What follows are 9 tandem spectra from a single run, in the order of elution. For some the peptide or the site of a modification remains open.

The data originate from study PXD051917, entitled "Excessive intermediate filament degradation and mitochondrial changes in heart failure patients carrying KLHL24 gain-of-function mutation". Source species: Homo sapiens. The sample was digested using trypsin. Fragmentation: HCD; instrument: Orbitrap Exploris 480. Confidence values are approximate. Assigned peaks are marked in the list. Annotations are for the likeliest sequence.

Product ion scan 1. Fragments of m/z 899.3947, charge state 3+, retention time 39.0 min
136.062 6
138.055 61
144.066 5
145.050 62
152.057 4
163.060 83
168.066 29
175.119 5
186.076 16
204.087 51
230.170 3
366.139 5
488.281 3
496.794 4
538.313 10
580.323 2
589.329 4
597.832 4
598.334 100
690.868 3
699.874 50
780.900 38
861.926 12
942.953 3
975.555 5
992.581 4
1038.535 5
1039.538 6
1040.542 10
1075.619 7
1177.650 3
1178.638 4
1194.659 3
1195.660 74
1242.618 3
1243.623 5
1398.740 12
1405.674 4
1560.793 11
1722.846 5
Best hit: no confident match

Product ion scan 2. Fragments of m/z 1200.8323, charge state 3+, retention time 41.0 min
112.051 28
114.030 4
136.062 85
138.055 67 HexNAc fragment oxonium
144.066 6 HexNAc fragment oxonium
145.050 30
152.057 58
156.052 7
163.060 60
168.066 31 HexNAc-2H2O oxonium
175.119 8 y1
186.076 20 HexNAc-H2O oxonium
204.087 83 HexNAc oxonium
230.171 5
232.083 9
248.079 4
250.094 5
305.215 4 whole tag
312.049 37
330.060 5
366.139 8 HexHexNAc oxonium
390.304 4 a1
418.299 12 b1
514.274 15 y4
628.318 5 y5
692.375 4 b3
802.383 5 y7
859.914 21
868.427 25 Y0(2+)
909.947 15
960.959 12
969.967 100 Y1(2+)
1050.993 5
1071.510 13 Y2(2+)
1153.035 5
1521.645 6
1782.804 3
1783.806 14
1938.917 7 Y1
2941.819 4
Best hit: [+304.2071]-IC[+57.0215]NQN[+1864.6342]SSNPNQR [highly likely, 90%]

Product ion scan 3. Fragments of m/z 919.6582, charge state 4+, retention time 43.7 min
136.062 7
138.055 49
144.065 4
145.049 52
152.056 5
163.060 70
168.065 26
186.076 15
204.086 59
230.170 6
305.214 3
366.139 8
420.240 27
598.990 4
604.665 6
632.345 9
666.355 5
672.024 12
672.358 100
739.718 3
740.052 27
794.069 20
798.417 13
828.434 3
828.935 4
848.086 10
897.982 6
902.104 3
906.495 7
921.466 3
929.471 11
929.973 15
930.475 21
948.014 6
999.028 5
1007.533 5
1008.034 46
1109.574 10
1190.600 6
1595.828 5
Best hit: no peptide assigned

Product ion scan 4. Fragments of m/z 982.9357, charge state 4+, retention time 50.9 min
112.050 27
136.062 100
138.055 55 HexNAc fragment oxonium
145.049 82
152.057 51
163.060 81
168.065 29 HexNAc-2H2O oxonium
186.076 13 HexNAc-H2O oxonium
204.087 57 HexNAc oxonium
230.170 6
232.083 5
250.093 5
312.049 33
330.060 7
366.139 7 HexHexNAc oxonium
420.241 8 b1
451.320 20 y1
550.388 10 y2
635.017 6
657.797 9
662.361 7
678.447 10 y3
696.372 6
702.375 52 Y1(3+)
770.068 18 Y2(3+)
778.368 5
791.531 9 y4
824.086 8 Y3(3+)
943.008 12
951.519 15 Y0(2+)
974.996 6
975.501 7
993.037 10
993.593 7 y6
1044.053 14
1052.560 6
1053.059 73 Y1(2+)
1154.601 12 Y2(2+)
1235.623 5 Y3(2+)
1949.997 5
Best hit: [+304.2071]-DN[+2026.6870]HTHSDIQVK[+304.2071] [highly likely, 90%]

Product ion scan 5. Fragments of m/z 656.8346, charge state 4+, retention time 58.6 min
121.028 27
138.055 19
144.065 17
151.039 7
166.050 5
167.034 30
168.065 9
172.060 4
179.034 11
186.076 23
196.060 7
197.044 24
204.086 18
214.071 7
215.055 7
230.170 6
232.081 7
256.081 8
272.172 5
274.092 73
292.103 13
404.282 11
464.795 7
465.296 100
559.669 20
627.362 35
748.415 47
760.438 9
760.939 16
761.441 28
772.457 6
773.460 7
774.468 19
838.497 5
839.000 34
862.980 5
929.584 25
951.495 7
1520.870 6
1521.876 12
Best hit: not identified

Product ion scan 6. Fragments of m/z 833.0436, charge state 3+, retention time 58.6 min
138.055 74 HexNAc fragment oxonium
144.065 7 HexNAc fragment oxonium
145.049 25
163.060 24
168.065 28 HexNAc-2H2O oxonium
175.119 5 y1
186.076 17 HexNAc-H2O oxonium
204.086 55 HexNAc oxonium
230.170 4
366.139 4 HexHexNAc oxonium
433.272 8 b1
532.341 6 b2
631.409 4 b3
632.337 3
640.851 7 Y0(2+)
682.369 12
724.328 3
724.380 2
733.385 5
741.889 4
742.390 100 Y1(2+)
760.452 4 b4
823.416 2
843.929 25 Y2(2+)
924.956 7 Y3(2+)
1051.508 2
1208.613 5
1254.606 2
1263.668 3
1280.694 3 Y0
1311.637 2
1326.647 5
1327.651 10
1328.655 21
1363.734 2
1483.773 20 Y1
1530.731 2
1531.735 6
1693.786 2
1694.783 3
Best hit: [+304.2071]-QVVEN[+1216.4229]MTR [highly likely, 90%]

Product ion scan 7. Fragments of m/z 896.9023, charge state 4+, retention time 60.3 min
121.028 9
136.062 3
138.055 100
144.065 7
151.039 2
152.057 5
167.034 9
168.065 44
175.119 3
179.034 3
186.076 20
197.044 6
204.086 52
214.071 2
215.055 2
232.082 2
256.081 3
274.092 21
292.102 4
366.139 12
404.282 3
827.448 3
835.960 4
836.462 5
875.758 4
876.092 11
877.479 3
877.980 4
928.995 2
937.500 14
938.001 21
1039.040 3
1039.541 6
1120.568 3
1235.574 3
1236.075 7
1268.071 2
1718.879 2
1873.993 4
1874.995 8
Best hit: unknown

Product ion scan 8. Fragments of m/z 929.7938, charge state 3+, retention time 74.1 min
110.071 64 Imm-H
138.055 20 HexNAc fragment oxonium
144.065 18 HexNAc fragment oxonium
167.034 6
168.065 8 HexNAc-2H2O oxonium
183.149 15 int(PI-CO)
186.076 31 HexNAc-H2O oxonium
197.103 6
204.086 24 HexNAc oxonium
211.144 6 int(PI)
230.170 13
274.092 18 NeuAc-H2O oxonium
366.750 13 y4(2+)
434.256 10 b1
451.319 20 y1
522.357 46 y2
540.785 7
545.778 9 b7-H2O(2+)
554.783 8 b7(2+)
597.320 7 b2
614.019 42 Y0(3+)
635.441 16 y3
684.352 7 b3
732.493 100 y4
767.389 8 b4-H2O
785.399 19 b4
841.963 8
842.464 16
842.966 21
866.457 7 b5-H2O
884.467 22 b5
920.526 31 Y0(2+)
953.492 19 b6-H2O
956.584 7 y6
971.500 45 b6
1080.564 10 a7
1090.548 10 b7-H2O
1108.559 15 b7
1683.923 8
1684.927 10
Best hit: [+304.2071]-EYSTVSHPIAK[+304.2071] with O-linked sugar of composition HexNAc1Hex1NeuAc2 (+947.323 Da) (unlocalised) [highly likely, 90%]

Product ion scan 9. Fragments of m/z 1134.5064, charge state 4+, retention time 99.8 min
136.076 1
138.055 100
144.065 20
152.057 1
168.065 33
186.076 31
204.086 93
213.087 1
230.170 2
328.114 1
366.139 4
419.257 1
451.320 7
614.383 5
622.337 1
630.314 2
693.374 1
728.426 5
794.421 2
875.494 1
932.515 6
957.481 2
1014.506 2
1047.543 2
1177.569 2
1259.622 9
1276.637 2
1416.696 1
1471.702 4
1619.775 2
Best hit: no reliable match